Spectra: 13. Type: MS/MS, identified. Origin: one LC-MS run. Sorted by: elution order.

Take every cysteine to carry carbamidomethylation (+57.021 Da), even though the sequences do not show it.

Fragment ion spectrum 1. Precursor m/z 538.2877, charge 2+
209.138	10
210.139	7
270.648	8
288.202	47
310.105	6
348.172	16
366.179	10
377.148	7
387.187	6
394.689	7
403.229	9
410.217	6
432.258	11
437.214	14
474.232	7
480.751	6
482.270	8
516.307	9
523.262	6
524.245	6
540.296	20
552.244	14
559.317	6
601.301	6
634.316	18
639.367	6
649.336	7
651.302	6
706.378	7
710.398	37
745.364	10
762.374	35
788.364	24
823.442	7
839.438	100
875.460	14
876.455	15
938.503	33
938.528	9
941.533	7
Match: HVEAVHDIR [confident, 99%]
Identified fragments:
  209.138 a2
  270.648 y4++
  288.202 y2
  348.172 b3-H2O
  366.179 b3
  394.689 b7++
  403.229 y3
  437.214 b4
  523.262 y4-NH3
  540.296 y4
  639.367 y5
  710.398 y6
  788.364 b7
  839.438 y7
  938.503 y8

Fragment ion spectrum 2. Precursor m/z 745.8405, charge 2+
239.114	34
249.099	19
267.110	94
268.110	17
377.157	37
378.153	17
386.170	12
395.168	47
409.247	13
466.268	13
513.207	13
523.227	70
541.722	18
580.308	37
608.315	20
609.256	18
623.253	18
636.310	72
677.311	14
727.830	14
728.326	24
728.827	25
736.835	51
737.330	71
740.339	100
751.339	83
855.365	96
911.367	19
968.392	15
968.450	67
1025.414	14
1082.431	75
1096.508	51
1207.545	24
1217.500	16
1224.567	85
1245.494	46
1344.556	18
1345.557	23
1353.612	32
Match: HEQQIDCGGGYVK [confident, 99%]
Identified fragments:
  239.114 a2
  249.099 b2-H2O
  267.110 b2
  377.157 b3-H2O
  386.170 int EQQ
  395.168 b3
  409.247 y3
  466.268 y4
  513.207 b9++
  523.227 b4
  541.722 b10++
  580.308 y6
  608.315 a5
  623.253 b11++
  636.310 b5
  677.311 y12++
  736.835 precursor-H2O++
  737.330 precursor-NH3++
  740.339 y7
  751.339 b6
  855.365 y8
  911.367 b7
  968.392 b8
  968.450 y9
  1025.414 b9
  1082.431 b10
  1096.508 y10
  1207.545 y11-NH3
  1217.500 a11
  1224.567 y11
  1245.494 b11
  1344.556 b12
  1345.557 b12 M+1
  1353.612 y12

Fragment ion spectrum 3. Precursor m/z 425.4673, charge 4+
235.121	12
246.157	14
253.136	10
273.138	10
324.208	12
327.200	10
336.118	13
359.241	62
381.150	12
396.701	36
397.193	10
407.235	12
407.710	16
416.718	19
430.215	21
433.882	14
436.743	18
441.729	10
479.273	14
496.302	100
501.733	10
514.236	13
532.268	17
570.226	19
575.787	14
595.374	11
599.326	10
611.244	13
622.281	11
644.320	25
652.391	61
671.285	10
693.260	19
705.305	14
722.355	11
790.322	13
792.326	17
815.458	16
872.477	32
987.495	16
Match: KWPHYDGYGVHLAR [confident, 99%]
Identified fragments:
  235.121 int PH
  246.157 y2
  359.241 y3
  436.743 y8++
  479.273 y4-NH3
  496.302 y4
  532.268 b4-NH3
  575.787 y10++
  595.374 y5
  644.320 y11++
  652.391 y6
  815.458 y7
  872.477 y8
  987.495 y9

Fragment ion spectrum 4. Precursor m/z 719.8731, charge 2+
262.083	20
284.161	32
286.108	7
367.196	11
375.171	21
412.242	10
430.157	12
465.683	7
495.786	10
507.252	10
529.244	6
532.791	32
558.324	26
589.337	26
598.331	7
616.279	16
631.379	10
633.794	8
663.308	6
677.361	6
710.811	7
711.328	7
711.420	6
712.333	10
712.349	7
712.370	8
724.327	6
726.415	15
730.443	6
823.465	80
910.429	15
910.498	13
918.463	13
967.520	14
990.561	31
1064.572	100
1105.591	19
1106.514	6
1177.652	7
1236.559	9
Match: TCLPGSPPAPSNIK [confident, 99%]
Identified fragments:
  262.083 b2
  375.171 b3
  412.242 y8++
  507.252 int PGSPPA
  529.244 b5
  532.791 y11++
  558.324 y5
  589.337 y12++
  616.279 b6
  726.415 y7
  823.465 y8
  910.498 y9
  967.520 y10
  1064.572 y11
  1177.652 y12

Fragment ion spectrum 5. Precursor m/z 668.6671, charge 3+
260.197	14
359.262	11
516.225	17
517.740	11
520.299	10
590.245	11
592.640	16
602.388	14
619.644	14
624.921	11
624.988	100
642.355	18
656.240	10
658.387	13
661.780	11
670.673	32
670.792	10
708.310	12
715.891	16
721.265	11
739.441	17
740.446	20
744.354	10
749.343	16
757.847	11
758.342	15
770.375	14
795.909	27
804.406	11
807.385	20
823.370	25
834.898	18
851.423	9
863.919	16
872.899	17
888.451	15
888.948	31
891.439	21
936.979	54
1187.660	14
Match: MPGQCFPFKGDHGSVVIK [confident, 99%]
Identified fragments:
  260.197 y2
  359.262 y3
  520.299 y10++
  602.388 y6
  624.988 y17+++
  642.355 y12++
  715.891 y13++
  721.265 b6
  739.441 y7
  795.909 y14++
  823.370 b15++
  851.423 y15-NH3++
  872.899 b16++
  888.451 y16++
  888.948 y16++ M+1
  936.979 y17++

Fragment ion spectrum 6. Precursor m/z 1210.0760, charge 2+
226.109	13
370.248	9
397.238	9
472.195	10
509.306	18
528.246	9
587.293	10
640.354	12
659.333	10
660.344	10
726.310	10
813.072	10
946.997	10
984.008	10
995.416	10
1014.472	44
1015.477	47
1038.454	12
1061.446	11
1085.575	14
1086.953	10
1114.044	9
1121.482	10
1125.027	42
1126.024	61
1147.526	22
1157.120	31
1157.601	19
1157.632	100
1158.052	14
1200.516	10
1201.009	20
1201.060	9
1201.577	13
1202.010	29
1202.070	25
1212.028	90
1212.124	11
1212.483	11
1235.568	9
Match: AVPQLMPHESTVDPEEPMHFK [probable, 90%]
Identified fragments:
  509.306 b5
  587.293 b11-H2O++
  640.354 b6
  659.333 y5
  1014.472 y8
  1015.477 y8 M+1
  1125.027 y19++
  1201.060 precursor-H2O++
  1201.577 precursor-NH3++
  1202.070 precursor-NH3++ M+1

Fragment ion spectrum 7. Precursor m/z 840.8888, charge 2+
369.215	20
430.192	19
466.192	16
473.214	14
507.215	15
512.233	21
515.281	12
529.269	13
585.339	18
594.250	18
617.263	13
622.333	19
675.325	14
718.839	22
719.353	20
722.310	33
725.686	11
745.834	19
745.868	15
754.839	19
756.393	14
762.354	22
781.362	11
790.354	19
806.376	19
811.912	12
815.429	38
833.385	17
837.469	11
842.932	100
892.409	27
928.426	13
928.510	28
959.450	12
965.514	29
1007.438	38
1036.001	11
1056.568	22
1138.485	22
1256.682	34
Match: TAQELMDGLQQCMR [probable, 90%]
Identified fragments:
  430.192 b4
  466.192 y3
  594.250 y4
  722.310 y5
  745.834 y12-H2O++
  754.839 y12++
  781.362 y13-H2O++
  790.354 y13++
  892.409 y7
  959.450 b9
  1007.438 y8
  1138.485 y9

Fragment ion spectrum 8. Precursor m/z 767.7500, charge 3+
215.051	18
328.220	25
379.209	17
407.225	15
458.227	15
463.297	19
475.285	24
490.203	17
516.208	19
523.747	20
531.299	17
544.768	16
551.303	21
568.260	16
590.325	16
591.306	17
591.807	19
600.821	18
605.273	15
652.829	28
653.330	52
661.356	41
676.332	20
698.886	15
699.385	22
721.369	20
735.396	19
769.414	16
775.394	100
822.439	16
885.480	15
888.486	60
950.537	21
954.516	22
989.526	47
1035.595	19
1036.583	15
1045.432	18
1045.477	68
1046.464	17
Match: ACGVTRPVISASITINEGSQLK [probable, 90%]
Identified fragments:
  458.227 int TINE
  475.285 y4
  591.306 b12-H2O++
  591.807 b12-NH3++
  661.356 y6
  775.394 y7
  885.480 b17++
  888.486 y8
  954.516 b9
  989.526 y9
  1035.595 y20++

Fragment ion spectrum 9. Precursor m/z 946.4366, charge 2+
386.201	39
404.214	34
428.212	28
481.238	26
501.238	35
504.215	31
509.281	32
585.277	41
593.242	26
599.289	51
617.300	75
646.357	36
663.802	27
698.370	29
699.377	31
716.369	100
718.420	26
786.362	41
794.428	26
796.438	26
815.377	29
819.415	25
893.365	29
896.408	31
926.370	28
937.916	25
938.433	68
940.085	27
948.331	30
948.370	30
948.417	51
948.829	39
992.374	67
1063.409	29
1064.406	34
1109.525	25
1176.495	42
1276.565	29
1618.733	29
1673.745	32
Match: ETICIVLADDTCPNDR [probable, 90%]
Identified fragments:
  501.238 y4
  504.215 b4
  599.289 b5-H2O
  617.300 b5
  716.369 b6
  937.916 precursor-NH3++
  992.374 y8
  1063.409 y9
  1064.406 y9 M+1
  1176.495 y10

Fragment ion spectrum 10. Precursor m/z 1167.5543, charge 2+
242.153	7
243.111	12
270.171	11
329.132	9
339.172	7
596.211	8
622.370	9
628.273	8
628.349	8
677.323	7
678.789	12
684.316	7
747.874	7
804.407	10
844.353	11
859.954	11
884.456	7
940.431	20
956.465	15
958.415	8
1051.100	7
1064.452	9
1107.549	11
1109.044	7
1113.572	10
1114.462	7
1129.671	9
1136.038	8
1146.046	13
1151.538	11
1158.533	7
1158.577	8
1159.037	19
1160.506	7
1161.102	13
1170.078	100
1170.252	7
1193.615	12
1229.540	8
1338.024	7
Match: NGAIVCNMGHSNTEIDVSFLR [probable, 90%]
Identified fragments:
  242.153 int GAI
  243.111 b3
  339.172 b4-NH3
  628.273 b12++
  678.789 b13++
  940.431 y16++
  1159.037 precursor-NH3++
  1193.615 y10

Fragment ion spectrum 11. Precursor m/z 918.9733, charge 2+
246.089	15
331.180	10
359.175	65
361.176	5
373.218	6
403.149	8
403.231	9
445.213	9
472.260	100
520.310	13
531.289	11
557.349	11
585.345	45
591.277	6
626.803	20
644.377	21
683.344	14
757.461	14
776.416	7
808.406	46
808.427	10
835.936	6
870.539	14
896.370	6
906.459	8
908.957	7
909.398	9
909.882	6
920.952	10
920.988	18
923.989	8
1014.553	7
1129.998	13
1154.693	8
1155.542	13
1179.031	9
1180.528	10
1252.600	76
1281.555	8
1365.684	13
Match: NMIIIPGYCVANTVGSK [probable, 90%]
Identified fragments:
  246.089 b2
  331.180 a3
  359.175 b3
  472.260 b4
  557.349 a5
  585.345 b5
  626.803 y12++
  683.344 y13++
  1155.542 y11
  1252.600 y12
  1365.684 y13

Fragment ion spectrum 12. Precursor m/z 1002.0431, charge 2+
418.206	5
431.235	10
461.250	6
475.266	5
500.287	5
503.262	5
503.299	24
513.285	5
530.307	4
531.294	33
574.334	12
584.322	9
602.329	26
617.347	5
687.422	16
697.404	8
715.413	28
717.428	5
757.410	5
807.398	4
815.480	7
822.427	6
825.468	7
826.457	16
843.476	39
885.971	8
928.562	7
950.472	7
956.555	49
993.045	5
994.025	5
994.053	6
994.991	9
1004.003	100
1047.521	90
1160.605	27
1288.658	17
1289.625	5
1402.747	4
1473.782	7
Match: LGGFGVALQLPESGFVQAGR [probable, 90%]
Identified fragments:
  431.235 y4
  503.299 a6
  513.285 b6-H2O
  530.307 y5
  531.294 b6
  574.334 a7
  584.322 b7-H2O
  602.329 b7
  687.422 a8
  697.404 b8-H2O
  715.413 b8
  815.480 a9
  825.468 b9-H2O
  826.457 b9-NH3
  843.476 b9
  928.562 a10
  950.472 y9
  956.555 b10
  993.045 precursor-H2O++
  1047.521 y10
  1160.605 y11
  1288.658 y12
  1473.782 b15

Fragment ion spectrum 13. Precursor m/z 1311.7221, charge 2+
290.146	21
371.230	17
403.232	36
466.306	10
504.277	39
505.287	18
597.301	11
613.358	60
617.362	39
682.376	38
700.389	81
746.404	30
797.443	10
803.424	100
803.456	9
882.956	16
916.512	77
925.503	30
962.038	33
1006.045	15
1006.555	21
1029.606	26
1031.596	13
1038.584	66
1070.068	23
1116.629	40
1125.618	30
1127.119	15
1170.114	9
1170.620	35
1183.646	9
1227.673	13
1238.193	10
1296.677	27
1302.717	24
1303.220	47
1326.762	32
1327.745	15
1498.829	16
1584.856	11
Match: VALSLESPQLSGNPLSIIGELTIDR [confident, 99%]
Identified fragments:
  290.146 y2
  371.230 b4
  403.232 y3
  466.306 b5-H2O
  504.277 y4
  597.301 int PQLSGN
  613.358 b6
  617.362 y5
  682.376 b7-H2O
  700.389 b7
  746.404 y6
  797.443 b8
  803.424 y7
  916.512 y8
  925.503 b9
  962.038 y18++
  1029.606 y9
  1038.584 b10
  1070.068 y20++
  1116.629 y10
  1125.618 b11
  1170.114 y22++
  1296.677 b13
  1302.717 precursor-H2O++
  1303.220 precursor-NH3++
  1326.762 y12
  1584.856 y15

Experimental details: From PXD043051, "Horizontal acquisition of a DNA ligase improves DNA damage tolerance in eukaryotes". Biological source: Adineta vaga. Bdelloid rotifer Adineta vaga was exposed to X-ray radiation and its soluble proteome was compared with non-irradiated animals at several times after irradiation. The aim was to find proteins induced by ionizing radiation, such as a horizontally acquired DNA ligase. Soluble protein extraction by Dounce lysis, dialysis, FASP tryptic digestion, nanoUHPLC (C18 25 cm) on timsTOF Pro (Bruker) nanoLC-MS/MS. Sample details: material: whole animal soluble protein extract. The proteins underwent trypsin digestion. Data were collected on timsTOF Pro.